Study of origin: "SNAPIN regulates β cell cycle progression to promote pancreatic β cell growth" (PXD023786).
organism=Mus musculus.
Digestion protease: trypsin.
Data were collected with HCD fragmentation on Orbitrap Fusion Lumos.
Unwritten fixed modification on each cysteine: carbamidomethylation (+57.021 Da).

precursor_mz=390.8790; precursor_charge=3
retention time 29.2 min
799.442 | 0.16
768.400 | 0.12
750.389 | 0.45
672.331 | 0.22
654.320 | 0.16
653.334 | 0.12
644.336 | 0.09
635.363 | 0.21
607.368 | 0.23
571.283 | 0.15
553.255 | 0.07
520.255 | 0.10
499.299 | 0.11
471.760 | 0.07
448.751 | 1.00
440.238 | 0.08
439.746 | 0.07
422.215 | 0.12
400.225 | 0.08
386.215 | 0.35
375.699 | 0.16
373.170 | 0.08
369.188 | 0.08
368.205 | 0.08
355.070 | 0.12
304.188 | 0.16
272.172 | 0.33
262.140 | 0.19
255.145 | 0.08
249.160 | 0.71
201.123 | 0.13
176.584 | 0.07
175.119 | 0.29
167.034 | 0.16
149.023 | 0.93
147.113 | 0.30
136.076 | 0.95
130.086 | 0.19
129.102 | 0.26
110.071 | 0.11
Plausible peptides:
1) DIRGETLNPR 99%
Mass error: -0.1 ppm
Bonds covered: 6 of 9
Taxon: Mus musculus
Neutral mass: 1169.615 Da
Fragment annotation: y3 at 386.215 | y2 at 272.172 | y1 at 175.119 | b6 at 672.331 | b6-H2O at 654.320 | b5 at 571.283 | a2 at 201.123 | y4 at 499.299 | a6 at 644.336 | y2-NH3 at 255.145 | y3-H2O at 368.205 | y3-NH3 at 369.188 | y8++ at 471.760